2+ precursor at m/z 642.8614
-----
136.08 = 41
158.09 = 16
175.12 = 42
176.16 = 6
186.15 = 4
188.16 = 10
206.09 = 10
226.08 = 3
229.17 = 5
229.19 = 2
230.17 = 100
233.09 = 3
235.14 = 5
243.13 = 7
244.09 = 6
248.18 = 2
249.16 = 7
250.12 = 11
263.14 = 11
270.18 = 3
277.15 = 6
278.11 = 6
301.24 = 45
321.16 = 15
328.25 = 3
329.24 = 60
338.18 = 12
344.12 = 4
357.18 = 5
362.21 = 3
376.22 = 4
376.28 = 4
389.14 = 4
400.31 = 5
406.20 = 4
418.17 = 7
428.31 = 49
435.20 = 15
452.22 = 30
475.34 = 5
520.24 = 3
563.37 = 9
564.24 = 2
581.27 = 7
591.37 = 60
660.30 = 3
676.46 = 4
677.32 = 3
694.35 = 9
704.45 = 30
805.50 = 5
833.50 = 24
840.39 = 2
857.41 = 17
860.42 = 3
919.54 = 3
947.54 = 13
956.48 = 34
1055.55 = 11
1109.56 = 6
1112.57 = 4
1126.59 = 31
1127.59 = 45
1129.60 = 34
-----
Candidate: (tmt)-VVYLENYR (prob. 99%)
Modified residues: a TMT 6/10/11-plex tag on the N-terminus
Theoretical neutral mass: 1283.7077 Da
Bond coverage: 7 of 7
Protein: Alpha-1,4 glucan phosphorylase (Pyg, A0A4P2VS78)
Observed mass: 1283.708 Da
Order not shown by the fragments: none
Fragment ions: whole tag at 230.17, b1 at 329.24, b3 at 591.37, b2 at 428.31, a1 at 301.24, y1 at 175.12, imm(Y) at 136.08, y7 at 956.48, y3 at 452.22, b4 at 704.45, b5 at 833.50, y6 at 857.41, y1-NH3 at 158.09, y2-NH3 at 321.16, y3-NH3 at 435.20, b6 at 947.54, y2 at 338.18, NY-CO internal at 250.12, VY internal at 263.14, y5 at 694.35, a3 at 563.37, y4 at 581.27, YL-CO internal at 249.16, LE internal at 243.13, YL internal at 277.15, EN internal at 244.09, NY internal at 278.11, VY-CO internal at 235.14, a2 at 400.31, LEN internal at 357.18, a5 at 805.50, VYL internal at 376.22, a4 at 676.46, YLE internal at 406.20, a6 at 919.54, EN-H2O internal at 226.08, y5-NH3 at 677.32, YLEN internal at 520.24, y4-NH3 at 564.24, y6-NH3 at 840.39

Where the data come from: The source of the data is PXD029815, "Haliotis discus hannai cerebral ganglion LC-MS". organism=Haliotis discus hannai. The study asks why abalone movement behaviour differs between day and night. Cerebral ganglia of Haliotis discus hannai were collected at midnight (group D) and noon (group L) and compared by TMT quantitative proteomics; the labelled peptide mix was fractionated into 10 fractions, each run once. Conditions of this sample: run type: fraction series; material: cerebral ganglion; time of day: 00:00 (group D) and 12:00 (group L) mixed in TMT set. Cleaved with trypsin. The fragmentation method was HCD, and the measurements were made on LTQ FT.